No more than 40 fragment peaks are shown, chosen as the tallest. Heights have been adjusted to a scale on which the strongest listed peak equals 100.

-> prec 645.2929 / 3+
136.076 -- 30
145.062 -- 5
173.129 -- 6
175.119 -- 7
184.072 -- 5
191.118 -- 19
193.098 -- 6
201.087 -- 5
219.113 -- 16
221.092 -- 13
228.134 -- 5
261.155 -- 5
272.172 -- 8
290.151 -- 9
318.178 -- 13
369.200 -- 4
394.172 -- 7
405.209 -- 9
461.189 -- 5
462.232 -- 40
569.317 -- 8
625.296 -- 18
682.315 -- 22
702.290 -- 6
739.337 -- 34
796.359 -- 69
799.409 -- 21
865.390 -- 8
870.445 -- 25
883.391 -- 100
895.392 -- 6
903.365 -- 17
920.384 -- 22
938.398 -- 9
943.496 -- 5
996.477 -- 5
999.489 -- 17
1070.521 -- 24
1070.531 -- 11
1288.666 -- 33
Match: YGSGGGSK(+43.01)GGSISGGGYGSGGGK
ID confidence: strong, 85%
Mods: carbamylation on K8
Theoretical neutral mass: 1932.8562 Da
Precursor error: +0.3 ppm
Cleavages seen: 11 of 22
Order not shown by the fragments: Y1-G2, S3-S11, G21-K23
Fragment ions: {"883.39": "y11", "796.36": "y10", "462.23": "y6", "739.34": "y9", "136.08": "imm(Y)", "920.38": "b11-H2O", "682.32": "y8", "625.30": "y7", "318.18": "y4", "221.09": "b2", "405.21": "y5", "938.40": "b11", "193.10": "a2", "145.06": "internal GS", "261.16": "y3", "996.48": "y12"}

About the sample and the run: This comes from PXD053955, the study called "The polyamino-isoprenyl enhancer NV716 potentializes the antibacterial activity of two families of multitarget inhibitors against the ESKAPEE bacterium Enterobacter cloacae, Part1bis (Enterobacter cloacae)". In terms of species, the sample is from Enterobacter cloacae. Sample conditions: strain: ATCC 23355; material: cell lysate; extract: streptavidin enrichment of click-labelled proteins. The proteins had been digested by trypsin. The experiment used Q Exactive Plus as its mass spectrometer. The peak lists were processed by MaxQuant, which moves fragments of known charge to their 1+ m/z.